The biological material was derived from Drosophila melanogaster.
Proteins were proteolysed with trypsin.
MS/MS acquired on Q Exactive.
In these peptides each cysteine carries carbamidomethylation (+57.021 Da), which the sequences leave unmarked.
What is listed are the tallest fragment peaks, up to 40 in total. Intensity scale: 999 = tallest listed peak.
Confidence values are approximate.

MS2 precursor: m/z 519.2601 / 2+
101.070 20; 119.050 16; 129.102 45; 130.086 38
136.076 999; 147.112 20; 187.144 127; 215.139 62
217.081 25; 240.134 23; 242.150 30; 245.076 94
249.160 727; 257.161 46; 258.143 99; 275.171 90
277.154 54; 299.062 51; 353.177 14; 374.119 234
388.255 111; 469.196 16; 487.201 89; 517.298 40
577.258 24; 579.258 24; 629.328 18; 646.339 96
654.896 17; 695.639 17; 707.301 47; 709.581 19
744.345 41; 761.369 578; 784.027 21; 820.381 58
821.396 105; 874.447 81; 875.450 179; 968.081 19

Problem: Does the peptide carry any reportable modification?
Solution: None to report.

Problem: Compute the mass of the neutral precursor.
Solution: Take the m/z, subtract 1.00728, multiply what remains by 2, and you get 1036.506 Da.

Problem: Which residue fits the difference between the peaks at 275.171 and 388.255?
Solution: Observed difference: 113.084. Matching residue: leucine or isoleucine (L/I). Residue mass: 113.084.

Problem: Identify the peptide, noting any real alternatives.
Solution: YIDEELQK (prob. 99%)

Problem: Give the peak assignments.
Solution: 147.11 = y(1) | 275.17 = y(2) | 388.26 = y(3) | 517.30 = y(4) | 646.34 = y(5) | 761.37 = y(6) | 874.45 = y(7) | 277.15 = b(2) | 129.10 = y(1)-H2O | 130.09 = y(1)-NH3 | 257.16 = y(2)-H2O | 258.14 = y(2)-NH3 | 744.35 = y(6)-NH3 | 249.16 = a(2) | 217.08 = int DE-CO | 242.15 = int LQ | 245.08 = int DE | 374.12 = int DEE | 487.20 = int IDEE | 101.07 = immonium Q | 136.08 = immonium Y

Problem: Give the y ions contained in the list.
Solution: y1, y2, y3, y4, y5, y6 and y7.

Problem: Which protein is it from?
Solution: MIP05510p (CG12973, Q9VP43), residues 1100 to 1107.